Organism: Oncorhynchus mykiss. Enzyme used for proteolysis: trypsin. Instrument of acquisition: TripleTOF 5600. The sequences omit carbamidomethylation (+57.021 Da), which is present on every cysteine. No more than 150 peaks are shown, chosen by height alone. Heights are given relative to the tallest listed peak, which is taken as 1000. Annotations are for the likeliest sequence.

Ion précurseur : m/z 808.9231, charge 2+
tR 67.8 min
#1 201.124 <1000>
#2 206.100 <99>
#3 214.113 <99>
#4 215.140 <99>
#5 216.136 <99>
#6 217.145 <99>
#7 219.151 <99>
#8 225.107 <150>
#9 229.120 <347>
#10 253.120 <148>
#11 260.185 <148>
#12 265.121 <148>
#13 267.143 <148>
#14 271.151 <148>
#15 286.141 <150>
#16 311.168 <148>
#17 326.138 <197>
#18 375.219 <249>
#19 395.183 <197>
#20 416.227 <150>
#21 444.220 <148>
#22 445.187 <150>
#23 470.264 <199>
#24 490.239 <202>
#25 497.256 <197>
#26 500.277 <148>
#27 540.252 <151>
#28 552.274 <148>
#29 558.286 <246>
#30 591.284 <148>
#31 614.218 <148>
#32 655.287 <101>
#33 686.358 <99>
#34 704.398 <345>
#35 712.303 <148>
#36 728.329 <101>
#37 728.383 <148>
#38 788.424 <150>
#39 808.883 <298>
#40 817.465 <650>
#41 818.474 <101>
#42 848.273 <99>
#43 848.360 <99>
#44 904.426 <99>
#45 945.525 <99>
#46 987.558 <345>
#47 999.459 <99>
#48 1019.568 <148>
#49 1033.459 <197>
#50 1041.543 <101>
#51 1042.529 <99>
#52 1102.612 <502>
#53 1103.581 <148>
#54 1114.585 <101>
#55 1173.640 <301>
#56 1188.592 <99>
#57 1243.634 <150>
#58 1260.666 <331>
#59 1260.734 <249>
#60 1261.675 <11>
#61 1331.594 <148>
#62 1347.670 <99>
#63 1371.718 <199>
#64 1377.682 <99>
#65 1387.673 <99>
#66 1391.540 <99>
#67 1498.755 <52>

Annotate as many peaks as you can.
375.219	y3+ +DLK
817.465	y7+
987.558	y9+ +GI
1102.612	y10+ +D
1173.640	y11+ +A
1260.666	y12+ +S
229.120	b2+ +DI
1243.634	y12-NH3+
1371.718	y13-NH3+
686.358	y13-NH3++
201.124	a2+
286.141	internal DGI
818.474	y7+ iso1
1261.675	y12+ iso1

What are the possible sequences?
DIQSADGIITLDDLK (99%)

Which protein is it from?
Glutathione hydrolase (A0A8C7SAN1), residues 243 to 257; the same sequence is also encoded elsewhere (other genes: 4).

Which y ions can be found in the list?
y3, y7, y9, y10, y11 and y12.